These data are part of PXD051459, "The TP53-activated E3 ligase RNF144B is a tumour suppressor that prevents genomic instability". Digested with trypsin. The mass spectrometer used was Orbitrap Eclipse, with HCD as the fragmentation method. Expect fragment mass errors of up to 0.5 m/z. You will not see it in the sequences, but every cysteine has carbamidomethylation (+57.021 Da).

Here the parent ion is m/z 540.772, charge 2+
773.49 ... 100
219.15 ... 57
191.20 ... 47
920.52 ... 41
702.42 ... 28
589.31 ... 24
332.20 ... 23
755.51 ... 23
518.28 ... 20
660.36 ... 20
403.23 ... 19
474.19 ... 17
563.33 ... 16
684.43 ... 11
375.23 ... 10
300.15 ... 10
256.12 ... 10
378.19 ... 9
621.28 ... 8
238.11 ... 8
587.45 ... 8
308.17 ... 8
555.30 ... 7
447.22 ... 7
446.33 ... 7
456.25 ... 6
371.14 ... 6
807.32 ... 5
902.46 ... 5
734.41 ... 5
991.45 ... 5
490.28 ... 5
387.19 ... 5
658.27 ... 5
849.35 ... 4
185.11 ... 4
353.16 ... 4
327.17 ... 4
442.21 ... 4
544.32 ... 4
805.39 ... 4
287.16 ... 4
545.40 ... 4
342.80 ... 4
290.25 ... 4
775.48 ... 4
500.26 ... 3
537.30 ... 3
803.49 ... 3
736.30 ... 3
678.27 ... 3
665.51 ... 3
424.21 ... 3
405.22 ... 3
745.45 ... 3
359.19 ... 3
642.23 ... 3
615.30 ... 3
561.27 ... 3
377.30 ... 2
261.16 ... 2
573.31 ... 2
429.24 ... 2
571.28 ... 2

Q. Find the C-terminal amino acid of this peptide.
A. Alanine, A.

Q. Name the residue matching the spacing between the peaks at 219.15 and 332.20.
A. The spacing comes out at 113.05. That corresponds to leucine or isoleucine (L/I), residue mass 113.08.

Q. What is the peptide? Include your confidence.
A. AFLADPSAFAA
Estimated confidence: confident

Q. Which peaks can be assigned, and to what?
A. 191.20 (a(2)); 219.15 (b(2)); 290.25 (y(3)-H2O); 308.17 (y(3)); 332.20 (b(3)); 375.23 (a(4)); 403.23 (b(4)); 490.28 (a(5)); 500.26 (b(5)-H2O); 518.28 (b(5)); 563.33 (y(6)); 615.30 (b(6)); 660.36 (y(7)-H2O); 678.27 (y(7)); 684.43 (b(7)-H2O); 702.42 (b(7)); 745.45 (a(8)); 755.51 (b(8)-H2O); 773.49 (b(8)); 902.46 (b(9)-H2O); 920.52 (b(9))

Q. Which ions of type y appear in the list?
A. y3, y6 and y7.

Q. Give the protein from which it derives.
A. Large ribosomal subunit protein uL10 (Rplp0, P14869), residues 267 to 277.